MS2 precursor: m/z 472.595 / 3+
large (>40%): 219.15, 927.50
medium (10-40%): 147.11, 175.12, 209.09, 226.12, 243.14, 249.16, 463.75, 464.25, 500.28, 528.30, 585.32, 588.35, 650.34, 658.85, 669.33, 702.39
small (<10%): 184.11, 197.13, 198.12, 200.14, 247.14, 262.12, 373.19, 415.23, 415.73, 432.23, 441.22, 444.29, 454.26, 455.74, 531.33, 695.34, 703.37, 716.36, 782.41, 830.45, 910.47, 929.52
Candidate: VFNKPQNGSGIVR
P(correct): 0.99
Other contenders: none close
Mods: none; Explained intensity: 71%; Protein's organism: Cricetulus griseus; Observed mass: 1414.763 Da; Residues the ladder does not order: G10-V12
Fragment ions: 175.12 y1+; 198.12 PQ-CO internal; 219.15 a2+; 226.12 PQ internal; 243.14 NK internal; 247.14 b2+; 262.12 FN internal; 415.73 y8++; 444.29 y4+; 455.74 y9-NH3++; 464.25 y9++; 528.30 y10++; 531.33 y5+; 585.32 y11++; 588.35 y6+; 650.34 y12-NH3++; 658.85 y12++; 702.39 y7+; 830.45 y8+; 910.47 y9-NH3+; 927.50 y9+

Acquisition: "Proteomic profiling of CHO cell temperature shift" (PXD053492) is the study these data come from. The sample was prepared from Cricetulus griseus. Recorded for this sample: strain: CHO-K1 (monoclonal antibody producing); material: cells; medium: SFM-II; treatment: temperature shift to 31 °C. For digestion, trypsin was used. MS instrument: Orbitrap Eclipse | fragmentation: HCD.